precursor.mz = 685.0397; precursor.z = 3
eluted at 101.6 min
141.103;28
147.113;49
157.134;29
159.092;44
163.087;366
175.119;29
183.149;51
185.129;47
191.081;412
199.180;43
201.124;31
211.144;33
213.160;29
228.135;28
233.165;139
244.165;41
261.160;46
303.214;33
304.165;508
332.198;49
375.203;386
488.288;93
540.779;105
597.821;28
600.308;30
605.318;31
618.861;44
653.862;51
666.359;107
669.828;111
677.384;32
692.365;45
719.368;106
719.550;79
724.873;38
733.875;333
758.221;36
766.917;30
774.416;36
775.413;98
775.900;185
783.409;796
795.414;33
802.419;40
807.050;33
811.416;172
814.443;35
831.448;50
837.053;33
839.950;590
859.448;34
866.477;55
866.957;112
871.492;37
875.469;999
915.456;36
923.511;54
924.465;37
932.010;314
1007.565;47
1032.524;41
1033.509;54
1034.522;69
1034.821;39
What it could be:
1. [Carbamyl]-FLALVC[Carbamidomethyl]ILREESFERK	90%
Molecular formula: C92H149N25O26S | Calculated monoisotopic mass: 2052.0826 Da | Explained intensity: 71% | Organism: Homo sapiens | Precursor neutral mass: 2052.097 Da | Order not fixed by the main ion series: R9-E11, S12-F13
Fragment ions:
141.103;28 none
147.113;49 y1
157.134;29 LA-CO internal
159.092;44 none
163.087;366 a1
175.119;29 none
183.149;51 none
185.129;47 LA internal
191.081;412 b1
199.180;43 none
201.124;31 none
211.144;33 none
213.160;29 LV internal
228.135;28 none
233.165;139 none
244.165;41 none
261.160;46 none
303.214;33 y2
304.165;508 b2
332.198;49 none
375.203;386 b3
488.288;93 b4
540.779;105 y8^2
597.821;28 none
600.308;30 none
605.318;31 none
618.861;44 none
653.862;51 y10^2
666.359;107 y5
669.828;111 none
677.384;32 none
692.365;45 none
719.368;106 none
719.550;79 none
724.873;38 y11-H2O^2
733.875;333 y11^2
758.221;36 none
766.917;30 none
774.416;36 none
775.413;98 none
775.900;185 none
783.409;796 y12^2
795.414;33 none
802.419;40 b13-H2O^2
807.050;33 none
811.416;172 b13^2
814.443;35 none
831.448;50 none
837.053;33 none
839.950;590 y13^2
859.448;34 none
866.477;55 none
866.957;112 none
871.492;37 none
875.469;999 y14^2
915.456;36 none
923.511;54 none
924.465;37 none
932.010;314 y15^2
1007.565;47 none
1032.524;41 none
1033.509;54 none
1034.522;69 none
1034.821;39 none

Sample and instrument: The sample analysed here came from Homo sapiens. Sample conditions: strain: U2OS; treatment: hydroxyurea; time: 24 h; extract: His10-SUMO-2 conjugate purification (denaturing). Proteolysis was carried out with trypsin. These are HCD spectra.